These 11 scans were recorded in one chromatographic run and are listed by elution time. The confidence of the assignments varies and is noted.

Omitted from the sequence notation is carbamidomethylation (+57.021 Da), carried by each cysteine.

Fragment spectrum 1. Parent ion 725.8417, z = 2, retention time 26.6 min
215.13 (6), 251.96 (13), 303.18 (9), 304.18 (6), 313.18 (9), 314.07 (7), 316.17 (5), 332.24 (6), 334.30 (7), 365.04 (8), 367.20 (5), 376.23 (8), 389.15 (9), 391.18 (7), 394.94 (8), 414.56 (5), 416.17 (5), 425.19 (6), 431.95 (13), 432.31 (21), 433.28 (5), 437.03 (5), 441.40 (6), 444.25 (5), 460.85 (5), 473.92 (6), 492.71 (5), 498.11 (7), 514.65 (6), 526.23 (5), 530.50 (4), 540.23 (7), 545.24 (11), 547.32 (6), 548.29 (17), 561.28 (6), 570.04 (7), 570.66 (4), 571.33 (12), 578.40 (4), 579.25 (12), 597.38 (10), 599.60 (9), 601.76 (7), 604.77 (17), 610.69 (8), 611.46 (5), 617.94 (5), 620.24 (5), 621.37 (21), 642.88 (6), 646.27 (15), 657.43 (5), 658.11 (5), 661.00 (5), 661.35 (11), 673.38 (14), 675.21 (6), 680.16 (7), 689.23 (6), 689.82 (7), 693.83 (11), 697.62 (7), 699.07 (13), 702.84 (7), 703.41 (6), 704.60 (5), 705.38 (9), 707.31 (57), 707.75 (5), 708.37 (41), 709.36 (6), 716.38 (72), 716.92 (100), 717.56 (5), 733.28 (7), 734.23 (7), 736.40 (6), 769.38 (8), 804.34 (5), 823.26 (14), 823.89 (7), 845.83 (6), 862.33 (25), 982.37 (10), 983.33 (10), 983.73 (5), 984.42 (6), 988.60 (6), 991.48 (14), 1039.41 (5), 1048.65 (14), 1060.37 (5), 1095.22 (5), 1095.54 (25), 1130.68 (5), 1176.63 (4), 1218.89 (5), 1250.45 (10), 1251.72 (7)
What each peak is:
- 215.13: a2+
- 425.19: b4-H2O+
- 540.23: b5-NH3+
- 548.29: y10++
- 604.77: y11++
- 621.37: y5+
- 661.35: y12++
- 716.92: prec-H2O++
- 736.40: y6+
- 823.26: y7+
- 991.48: y9-NH3+
- 1095.54: y10+
- 1176.63: b11+
Proposed sequence: ELISNASDACDKK, probability 95%
Monoisotopic mass: 1449.6770 Da | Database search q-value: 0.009 | From protein: Histidine kinase/HSP90-like ATPase domain-containing protein (AB1Y20_002618, A0AB34JB56)

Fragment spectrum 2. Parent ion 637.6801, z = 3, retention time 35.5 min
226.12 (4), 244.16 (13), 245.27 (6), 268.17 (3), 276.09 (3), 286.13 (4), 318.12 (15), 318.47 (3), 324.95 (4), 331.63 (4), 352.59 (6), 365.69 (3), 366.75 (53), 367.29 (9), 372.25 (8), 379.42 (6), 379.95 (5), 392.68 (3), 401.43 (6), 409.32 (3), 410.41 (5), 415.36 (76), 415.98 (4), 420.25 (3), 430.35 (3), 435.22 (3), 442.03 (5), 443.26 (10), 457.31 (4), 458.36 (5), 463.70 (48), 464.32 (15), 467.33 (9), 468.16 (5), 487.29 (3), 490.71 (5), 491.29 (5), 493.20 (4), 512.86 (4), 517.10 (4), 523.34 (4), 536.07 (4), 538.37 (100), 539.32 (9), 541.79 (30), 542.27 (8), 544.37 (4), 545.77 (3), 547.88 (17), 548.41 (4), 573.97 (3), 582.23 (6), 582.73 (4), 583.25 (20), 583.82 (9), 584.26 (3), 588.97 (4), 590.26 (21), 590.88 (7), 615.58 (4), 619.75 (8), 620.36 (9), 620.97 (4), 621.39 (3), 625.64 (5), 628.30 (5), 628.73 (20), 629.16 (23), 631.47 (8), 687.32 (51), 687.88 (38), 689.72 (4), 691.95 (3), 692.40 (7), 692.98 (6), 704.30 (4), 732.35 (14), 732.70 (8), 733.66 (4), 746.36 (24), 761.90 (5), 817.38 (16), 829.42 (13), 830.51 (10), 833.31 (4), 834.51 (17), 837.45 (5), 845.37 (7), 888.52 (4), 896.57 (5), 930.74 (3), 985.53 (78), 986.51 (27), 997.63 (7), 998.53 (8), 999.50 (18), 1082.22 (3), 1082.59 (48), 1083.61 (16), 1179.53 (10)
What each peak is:
- 244.16: y2+
- 318.12: b7++
- 366.75: b8++
- 372.25: y3+
- 415.36: b9++
- 443.26: y4+
- 463.70: b10++
- 467.33: b5+
- 493.20: y10++
- 538.37: b6+
- 539.32: b6+ isotope
- 541.79: y11++
- 544.37: y5+
- 547.88: b12++
- 583.25: b13++
- 590.26: y12++
- 631.47: y6+
- 687.32: y14++
- 732.35: b8+
- 746.36: y7+
- 817.38: y8+
- 829.42: b9+
- 834.51: b18++ or y18-H2O++
- 888.52: y9+
- 985.53: y10+
- 986.51: y10+ isotope
- 1082.59: y11+
- 1083.61: y11+ isotope
- 1179.53: y12+
Proposed sequence: KPVAAAPPPPPAADSTAQPK, probability 98%
Monoisotopic mass: 1910.0262 Da | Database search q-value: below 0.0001 | From protein: Solute carrier family 35 member B1 (AB1Y20_009763, A0AB34K7H5)

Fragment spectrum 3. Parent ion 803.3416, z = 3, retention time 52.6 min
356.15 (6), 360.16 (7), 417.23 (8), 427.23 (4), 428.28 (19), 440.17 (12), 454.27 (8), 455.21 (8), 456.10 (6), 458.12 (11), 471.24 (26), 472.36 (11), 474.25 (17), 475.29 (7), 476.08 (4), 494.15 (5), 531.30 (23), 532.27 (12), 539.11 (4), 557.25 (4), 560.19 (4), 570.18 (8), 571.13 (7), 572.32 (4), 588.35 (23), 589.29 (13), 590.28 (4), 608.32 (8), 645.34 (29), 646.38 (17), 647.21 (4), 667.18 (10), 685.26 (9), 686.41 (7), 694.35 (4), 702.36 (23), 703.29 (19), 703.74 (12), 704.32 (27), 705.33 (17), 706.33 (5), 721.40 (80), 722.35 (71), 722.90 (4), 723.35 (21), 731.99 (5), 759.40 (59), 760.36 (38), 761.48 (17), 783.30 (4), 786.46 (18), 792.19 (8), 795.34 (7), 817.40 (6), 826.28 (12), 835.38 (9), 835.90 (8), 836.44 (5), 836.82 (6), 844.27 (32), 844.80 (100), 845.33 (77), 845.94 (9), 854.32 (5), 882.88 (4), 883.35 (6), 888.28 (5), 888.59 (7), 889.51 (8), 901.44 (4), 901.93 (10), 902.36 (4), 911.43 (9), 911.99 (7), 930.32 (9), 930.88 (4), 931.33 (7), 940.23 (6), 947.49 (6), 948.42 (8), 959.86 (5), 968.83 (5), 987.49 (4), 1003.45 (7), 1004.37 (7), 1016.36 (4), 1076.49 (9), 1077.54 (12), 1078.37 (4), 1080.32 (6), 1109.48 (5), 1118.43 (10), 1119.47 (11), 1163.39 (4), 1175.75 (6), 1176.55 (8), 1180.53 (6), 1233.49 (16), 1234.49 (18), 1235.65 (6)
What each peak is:
- 360.16: y3+
- 417.23: y4+
- 474.25: y5+
- 475.29: y5+ isotope
- 531.30: y6+
- 588.35: y7+
- 608.32: b5+
- 645.34: y8+
- 702.36: y9+
- 704.32: b6-NH3+
- 721.40: b6+
- 759.40: y10+
- 835.38: y18-H2O++
- 844.27: y18++
- 845.33: b15-NH3++ or b15-H2O++
- 901.93: b17-H2O++
- 947.49: b8+
- 1003.45: y12+
- 1076.49: b9+
- 1118.43: y13+
- 1233.49: y14+
Proposed sequence: SYKDNLPEEVDDDEGGGGGGGGQR, probability 99%
Monoisotopic mass: 2407.0160 Da | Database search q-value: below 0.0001 | From protein: J domain-containing protein (AB1Y20_005805, A0AB34J317)

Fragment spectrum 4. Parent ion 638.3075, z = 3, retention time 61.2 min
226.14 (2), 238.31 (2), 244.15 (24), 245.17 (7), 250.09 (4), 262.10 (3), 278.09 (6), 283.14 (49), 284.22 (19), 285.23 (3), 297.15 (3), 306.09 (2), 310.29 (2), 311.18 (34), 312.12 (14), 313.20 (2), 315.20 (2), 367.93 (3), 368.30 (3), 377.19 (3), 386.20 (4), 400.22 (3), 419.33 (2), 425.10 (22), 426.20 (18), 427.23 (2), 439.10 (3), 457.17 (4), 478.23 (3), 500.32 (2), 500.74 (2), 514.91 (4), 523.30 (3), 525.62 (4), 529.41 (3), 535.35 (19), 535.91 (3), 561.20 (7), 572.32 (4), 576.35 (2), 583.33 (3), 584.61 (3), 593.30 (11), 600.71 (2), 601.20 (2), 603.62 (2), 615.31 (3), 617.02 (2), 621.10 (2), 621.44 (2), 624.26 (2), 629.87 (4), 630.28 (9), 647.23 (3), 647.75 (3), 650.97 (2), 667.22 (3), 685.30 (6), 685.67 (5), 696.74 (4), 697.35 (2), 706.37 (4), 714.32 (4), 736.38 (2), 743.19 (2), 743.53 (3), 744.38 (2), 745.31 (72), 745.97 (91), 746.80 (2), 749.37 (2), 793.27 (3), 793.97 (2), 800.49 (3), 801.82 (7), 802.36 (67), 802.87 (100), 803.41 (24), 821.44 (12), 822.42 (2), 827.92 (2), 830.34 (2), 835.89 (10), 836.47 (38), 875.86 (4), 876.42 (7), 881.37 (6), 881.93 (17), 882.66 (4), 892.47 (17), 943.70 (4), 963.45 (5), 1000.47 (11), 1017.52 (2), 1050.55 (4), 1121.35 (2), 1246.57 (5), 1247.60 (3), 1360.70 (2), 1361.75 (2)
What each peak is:
- 244.15: y2+
- 283.14: a2+
- 311.18: b2+
- 425.10: b3+
- 535.91: b10++
- 593.30: a5+
- 621.44: b5+
- 745.31: y15++
- 749.37: b7+
- 802.36: y16++
Proposed sequence: YFNPVGAHPSGQIGEDPK, probability 98%
Monoisotopic mass: 1911.9115 Da | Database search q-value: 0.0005 | From protein: UDP-glucose 4-epimerase (AB1Y20_008199, A0AB34IWI2)

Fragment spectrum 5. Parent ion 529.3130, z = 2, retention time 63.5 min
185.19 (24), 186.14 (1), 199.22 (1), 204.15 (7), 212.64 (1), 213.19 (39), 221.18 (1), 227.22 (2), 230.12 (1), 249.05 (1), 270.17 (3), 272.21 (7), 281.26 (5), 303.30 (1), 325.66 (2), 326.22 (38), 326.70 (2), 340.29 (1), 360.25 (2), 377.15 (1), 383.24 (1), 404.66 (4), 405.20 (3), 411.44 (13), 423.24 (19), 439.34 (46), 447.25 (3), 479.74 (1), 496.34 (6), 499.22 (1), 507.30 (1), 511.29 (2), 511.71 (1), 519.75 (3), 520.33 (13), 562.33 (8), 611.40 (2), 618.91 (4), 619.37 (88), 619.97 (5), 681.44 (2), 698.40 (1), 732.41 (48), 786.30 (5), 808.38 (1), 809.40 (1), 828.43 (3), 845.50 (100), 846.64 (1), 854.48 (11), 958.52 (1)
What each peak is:
- 185.19: a2+
- 204.15: y2+
- 213.19: b2+
- 326.22: b3+
- 360.25: y4+
- 411.44: a4+
- 423.24: y9++
- 439.34: b4+
- 447.25: y5+
- 496.34: b5+
- 520.33: prec-H2O++
- 562.33: y6+
- 611.40: b6+
- 619.37: y7+
- 681.44: b7-NH3+
- 698.40: b7+
- 732.41: y8+
- 828.43: y9-NH3+
- 845.50: y9+
- 846.64: y9+ isotope
- 854.48: b9+
Proposed sequence: VIILGDSGVGK, probability 90%
Monoisotopic mass: 1056.6179 Da | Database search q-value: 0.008 | From protein: Uncharacterized protein (AB1Y20_016688, A0AB34IBH6)

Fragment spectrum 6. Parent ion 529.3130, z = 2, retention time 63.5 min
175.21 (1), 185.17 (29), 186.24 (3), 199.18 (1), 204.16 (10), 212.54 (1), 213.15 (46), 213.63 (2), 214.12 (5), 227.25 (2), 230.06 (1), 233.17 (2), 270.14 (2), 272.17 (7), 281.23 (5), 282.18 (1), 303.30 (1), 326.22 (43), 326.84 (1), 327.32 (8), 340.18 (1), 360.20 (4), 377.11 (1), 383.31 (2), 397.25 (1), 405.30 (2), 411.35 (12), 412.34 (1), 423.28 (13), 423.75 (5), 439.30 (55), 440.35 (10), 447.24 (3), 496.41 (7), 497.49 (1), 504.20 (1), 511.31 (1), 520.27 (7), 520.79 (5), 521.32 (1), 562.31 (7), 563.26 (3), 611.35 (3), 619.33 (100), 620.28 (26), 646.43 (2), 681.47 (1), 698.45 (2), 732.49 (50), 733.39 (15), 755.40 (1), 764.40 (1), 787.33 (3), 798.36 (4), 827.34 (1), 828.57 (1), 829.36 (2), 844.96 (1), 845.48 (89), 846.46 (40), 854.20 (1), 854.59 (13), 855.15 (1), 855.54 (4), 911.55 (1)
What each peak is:
- 185.17: a2+
- 204.16: y2+
- 213.15: b2+
- 326.22: b3+
- 360.20: y4+
- 411.35: a4+
- 423.28: y9++
- 439.30: b4+
- 440.35: b4+ isotope
- 447.24: y5+
- 496.41: b5+
- 497.49: b5+ isotope
- 562.31: y6+
- 563.26: y6+ isotope
- 611.35: b6+
- 619.33: y7+
- 620.28: y7+ isotope
- 698.45: b7+
- 732.49: y8+
- 733.39: y8+ isotope
- 845.48: y9+
- 846.46: y9+ isotope
- 854.59: b9+
Proposed sequence: VIILGDSGVGK, probability 35%; alternatively anything else, probability 65%

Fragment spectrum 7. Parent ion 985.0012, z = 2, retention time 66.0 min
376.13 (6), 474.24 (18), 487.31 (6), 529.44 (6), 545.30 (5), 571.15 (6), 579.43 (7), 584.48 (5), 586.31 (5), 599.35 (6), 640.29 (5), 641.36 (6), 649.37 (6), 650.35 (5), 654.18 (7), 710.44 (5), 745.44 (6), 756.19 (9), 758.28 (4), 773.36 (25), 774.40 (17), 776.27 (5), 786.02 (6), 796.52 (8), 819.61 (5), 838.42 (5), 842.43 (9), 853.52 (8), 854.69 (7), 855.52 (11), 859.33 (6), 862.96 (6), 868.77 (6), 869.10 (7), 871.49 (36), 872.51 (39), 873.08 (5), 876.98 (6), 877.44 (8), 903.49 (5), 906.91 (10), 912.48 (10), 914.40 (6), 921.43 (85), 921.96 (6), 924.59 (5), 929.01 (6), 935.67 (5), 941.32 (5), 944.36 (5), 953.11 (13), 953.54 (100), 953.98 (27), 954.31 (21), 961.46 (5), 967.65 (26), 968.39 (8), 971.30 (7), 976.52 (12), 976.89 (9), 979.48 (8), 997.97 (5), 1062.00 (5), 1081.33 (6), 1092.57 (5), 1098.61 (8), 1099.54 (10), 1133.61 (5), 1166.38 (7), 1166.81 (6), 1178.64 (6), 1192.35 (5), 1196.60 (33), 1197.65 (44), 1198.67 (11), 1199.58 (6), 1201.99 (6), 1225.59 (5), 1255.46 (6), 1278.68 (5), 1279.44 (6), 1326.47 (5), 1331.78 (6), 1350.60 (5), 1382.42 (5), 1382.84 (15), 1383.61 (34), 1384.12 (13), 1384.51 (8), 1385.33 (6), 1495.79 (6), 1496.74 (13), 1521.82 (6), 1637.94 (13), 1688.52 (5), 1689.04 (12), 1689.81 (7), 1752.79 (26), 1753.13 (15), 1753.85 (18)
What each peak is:
- 474.24: b4+
- 529.44: y5+
- 586.31: y6+
- 745.44: a7+
- 773.36: b7+
- 842.43: a8+
- 871.49: y8+
- 968.39: y9-H2O+
- 1098.61: b10+
- 1099.54: y10+
- 1178.64: y11-H2O+
- 1196.60: y11+
- 1382.84: y13+
- 1383.61: b12+
- 1495.79: y14+
Proposed sequence: IM(ox)NVIGEPIDERGPVDAK, probability 90%
Monoisotopic mass: 1967.9986 Da | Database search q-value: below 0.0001 | From protein: ATP synthase subunit beta (AB1Y20_021215, A0AB34JI36)

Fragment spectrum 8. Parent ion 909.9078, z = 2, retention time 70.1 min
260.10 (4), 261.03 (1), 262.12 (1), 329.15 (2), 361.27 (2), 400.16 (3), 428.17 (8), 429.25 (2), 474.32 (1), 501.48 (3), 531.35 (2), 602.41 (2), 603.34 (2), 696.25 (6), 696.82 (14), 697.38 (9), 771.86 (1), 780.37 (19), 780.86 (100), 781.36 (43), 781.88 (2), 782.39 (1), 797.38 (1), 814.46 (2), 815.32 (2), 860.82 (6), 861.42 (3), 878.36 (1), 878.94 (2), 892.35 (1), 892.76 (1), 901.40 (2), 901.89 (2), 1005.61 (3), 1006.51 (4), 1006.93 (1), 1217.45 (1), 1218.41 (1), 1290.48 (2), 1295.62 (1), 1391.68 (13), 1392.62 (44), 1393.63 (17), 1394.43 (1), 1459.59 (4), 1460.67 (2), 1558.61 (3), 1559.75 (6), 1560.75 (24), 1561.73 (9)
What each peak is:
- 260.10: b2+
- 329.15: a3+
- 361.27: y3+
- 400.16: a4+
- 428.17: b4+
- 429.25: b4+ isotope
- 474.32: y4+
- 531.35: y5+
- 602.41: y6+
- 696.25: y13++
- 780.86: y15++
- 861.42: y8+
- 1005.61: y10+
- 1217.45: b11+
- 1218.41: b11+ isotope
- 1391.68: y13+
- 1559.75: y15+
Proposed sequence: VCPAPCEGSCVAGLVDK, probability 99%
Monoisotopic mass: 1817.8110 Da | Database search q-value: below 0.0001 | From protein: Glutamate synthase (AB1Y20_009797, A0AB34K6B4)

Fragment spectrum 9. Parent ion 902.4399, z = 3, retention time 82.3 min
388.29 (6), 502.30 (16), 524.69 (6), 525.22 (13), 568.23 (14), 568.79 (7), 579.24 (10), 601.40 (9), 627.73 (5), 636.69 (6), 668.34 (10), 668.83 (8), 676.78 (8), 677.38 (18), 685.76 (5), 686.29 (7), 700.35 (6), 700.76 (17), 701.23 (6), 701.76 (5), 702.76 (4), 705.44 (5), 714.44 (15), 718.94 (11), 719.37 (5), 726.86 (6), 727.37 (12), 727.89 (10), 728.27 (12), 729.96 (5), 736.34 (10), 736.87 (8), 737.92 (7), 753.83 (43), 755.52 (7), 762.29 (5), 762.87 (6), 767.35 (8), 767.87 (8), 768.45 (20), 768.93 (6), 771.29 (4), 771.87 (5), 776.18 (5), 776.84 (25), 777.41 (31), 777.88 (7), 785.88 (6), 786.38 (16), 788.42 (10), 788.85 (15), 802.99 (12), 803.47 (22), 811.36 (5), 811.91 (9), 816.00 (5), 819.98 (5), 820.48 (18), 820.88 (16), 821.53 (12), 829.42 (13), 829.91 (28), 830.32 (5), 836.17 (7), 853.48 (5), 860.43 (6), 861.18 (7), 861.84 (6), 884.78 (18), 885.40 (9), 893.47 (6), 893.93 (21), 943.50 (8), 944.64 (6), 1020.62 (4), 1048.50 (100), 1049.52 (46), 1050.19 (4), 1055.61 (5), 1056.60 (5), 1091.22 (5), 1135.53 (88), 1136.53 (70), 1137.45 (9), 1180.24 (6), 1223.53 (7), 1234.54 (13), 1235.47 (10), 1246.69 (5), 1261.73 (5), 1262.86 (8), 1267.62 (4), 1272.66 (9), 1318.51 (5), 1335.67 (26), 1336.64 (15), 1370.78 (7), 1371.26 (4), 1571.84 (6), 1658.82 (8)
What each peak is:
- 568.23: y12++
- 579.24: y6+
- 668.34: y14++
- 705.44: b7-H2O+
- 727.37: b14-H2O++
- 736.34: b14++
- 768.45: y16++
- 776.84: b15-H2O++
- 786.38: b15++
- 820.48: b16-H2O++
- 829.91: b16++
- 943.50: b9+
- 944.64: b9+ isotope
- 1048.50: y11+
- 1049.52: y11+ isotope
- 1135.53: y12+
- 1136.53: y12+ isotope
- 1234.54: y13+
- 1235.47: y13+ isotope
- 1335.67: y14+
- 1336.64: y14+ isotope
- 1370.78: b13+
Proposed sequence: TNLVGHTGYLNTVTVSPDGSLCASGGK, probability 90%
Monoisotopic mass: 2704.3126 Da | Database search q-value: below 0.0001 | From protein: Guanine nucleotide-binding protein subunit beta-like protein (AB1Y20_019284, A0AB34JS27)

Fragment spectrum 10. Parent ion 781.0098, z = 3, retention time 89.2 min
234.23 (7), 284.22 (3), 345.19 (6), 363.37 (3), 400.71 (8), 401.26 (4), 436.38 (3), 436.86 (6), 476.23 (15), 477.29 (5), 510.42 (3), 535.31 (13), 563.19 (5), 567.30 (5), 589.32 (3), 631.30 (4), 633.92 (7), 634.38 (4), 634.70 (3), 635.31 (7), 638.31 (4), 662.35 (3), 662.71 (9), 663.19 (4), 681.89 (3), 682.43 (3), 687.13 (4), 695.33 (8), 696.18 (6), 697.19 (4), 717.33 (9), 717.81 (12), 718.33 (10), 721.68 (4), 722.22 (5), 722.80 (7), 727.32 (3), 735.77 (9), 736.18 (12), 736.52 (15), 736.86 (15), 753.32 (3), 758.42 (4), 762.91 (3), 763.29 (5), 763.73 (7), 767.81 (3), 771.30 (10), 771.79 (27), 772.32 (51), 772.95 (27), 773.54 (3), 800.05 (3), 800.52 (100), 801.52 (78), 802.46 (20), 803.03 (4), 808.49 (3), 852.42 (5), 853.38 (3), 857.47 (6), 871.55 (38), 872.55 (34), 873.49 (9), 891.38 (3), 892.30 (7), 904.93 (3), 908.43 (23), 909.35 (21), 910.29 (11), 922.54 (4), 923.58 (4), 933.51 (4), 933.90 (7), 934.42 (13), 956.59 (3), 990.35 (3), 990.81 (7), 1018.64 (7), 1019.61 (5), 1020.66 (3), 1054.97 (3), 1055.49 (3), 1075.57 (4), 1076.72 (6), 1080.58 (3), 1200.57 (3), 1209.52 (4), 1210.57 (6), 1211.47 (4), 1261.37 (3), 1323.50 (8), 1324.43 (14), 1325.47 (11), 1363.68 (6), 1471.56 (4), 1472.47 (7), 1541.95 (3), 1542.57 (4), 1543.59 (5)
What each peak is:
- 234.23: y2+
- 345.19: y3-H2O+
- 363.37: y3+
- 476.23: y4+
- 477.29: y4+ isotope
- 535.31: b5+
- 589.32: y5+
- 633.92: b12++
- 662.71: b13++
- 695.33: b6+
- 717.81: y14++
- 736.18: b14++
- 771.79: b15++
- 800.52: y7+
- 871.55: y8+
- 891.38: b8-NH3+
- 908.43: b8+
- 933.51: b18++
- 1018.64: y9+
- 1019.61: y9+ isotope
- 1075.57: y10+
- 1209.52: b11+
- 1323.50: b13+
Proposed sequence: YGQDACNVGDEGGFAPNILESK, probability 90%
Monoisotopic mass: 2340.0328 Da | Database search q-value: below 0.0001 | From protein: phosphopyruvate hydratase (AB1Y20_006690, A0AB34IZ43)

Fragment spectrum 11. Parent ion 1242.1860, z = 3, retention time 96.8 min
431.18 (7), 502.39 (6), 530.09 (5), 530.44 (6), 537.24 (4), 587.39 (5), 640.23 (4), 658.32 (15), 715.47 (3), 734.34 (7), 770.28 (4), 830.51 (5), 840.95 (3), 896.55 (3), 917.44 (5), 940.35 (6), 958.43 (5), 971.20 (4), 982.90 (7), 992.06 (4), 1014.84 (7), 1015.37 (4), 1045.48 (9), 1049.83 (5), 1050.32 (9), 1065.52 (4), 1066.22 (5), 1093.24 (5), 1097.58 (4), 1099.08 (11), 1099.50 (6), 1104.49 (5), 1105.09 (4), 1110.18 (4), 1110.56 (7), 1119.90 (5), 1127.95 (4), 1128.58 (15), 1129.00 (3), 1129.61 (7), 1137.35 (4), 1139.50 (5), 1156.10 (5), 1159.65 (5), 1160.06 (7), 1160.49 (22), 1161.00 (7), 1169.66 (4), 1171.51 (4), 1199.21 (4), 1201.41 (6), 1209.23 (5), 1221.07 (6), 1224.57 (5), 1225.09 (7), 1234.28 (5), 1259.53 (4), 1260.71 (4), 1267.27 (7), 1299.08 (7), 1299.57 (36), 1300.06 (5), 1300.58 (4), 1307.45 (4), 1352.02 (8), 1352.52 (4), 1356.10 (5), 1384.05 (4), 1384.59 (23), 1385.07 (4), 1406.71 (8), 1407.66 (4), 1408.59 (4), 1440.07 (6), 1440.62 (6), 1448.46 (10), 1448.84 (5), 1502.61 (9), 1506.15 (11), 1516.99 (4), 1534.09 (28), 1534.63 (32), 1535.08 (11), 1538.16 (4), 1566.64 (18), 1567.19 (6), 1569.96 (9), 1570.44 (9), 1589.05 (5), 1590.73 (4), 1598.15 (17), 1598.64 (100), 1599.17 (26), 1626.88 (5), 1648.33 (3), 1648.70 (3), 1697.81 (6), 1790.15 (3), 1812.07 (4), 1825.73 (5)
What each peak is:
- 431.18: b4+
- 530.44: b5+
- 587.39: b6+
- 658.32: b7+
- 715.47: b8+
- 734.34: y6+
- 830.51: b9+
- 958.43: b10+
- 1015.37: b11+
- 1045.48: y9+
- 1050.32: y18++
- 1099.08: y30+++
- 1110.56: b12-H2O+
- 1128.58: b12+
- 1160.06: y20++
- 1259.53: b13+
- 1260.71: b13+ isotope
- 1299.08: y22++
- 1352.52: y11+
- 1406.71: b14+
- 1407.66: b14+ isotope
- 1448.46: y25++
- 1534.63: y27++
- 1569.96: y28++
- 1598.64: y29++
- 1626.88: b16+
- 1697.81: b17+
- 1825.73: y15+
Proposed sequence: SDLDVGAGDQGIMFGYASDETENCM(ox)PLTHMM(ox)ATK, probability 50%; alternatively SDLDVGAGDQGIMFGYASDETENCM(ox)PLTHM(ox)MATK, probability 45%
Positional isomers that this scan does not fully resolve.
From protein: methionine adenosyltransferase (AB1Y20_005107, A0AB34J5M7)

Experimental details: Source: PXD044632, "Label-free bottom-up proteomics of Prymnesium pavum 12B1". Sampled organism(s): Prymnesium parvum. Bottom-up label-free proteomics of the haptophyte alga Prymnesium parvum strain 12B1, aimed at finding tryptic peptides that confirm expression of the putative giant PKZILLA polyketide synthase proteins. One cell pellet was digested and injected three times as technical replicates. The sample: strain: 12B1; material: lyophilized cell pellet; extract: tryptic peptides (urea/SDS lysate). For digestion, trypsin was used. MS2 spectra: CID, acquired on Orbitrap Fusion. Fragment masses are of low resolution, good to about 0.5 m/z.